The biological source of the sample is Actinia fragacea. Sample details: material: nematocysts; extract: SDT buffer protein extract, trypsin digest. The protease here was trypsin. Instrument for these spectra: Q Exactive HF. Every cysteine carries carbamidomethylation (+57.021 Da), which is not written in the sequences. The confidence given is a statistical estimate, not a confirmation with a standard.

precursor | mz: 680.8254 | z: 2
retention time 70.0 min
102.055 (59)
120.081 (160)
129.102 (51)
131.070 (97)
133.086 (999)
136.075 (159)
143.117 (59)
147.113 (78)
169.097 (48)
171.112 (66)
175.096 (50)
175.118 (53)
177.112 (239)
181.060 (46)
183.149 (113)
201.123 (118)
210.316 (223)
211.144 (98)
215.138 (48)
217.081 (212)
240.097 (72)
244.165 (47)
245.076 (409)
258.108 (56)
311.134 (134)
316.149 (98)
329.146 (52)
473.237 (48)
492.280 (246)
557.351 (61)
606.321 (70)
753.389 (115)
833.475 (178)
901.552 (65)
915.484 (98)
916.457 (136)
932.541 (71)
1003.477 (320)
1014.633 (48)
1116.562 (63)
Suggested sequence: DEISYFNPFTK, probability 99%
Mods: none
Molecular formula: C64H89N13O20
Precursor mass error: +1.1 ppm
Matched intensity: 39%
Bonds covered: 7 of 10
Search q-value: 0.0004
Protein: Phosphoinositide phospholipase C (LOC116308675, A0A6P8J5N1)
Position in protein: 689-699
Neutral mass: 1359.636 Da
Residues whose order the peaks leave open: D1-E2, P8-T10
What each peak is:
Imm-E 102.055
Imm-F 120.081
y1-H2O 129.102
Imm-Y 136.075
y1 147.113
a2 217.081
b2 245.076
y4 492.280
y5 606.321
y6 753.389
y7 916.457
y8 1003.477
y9 1116.562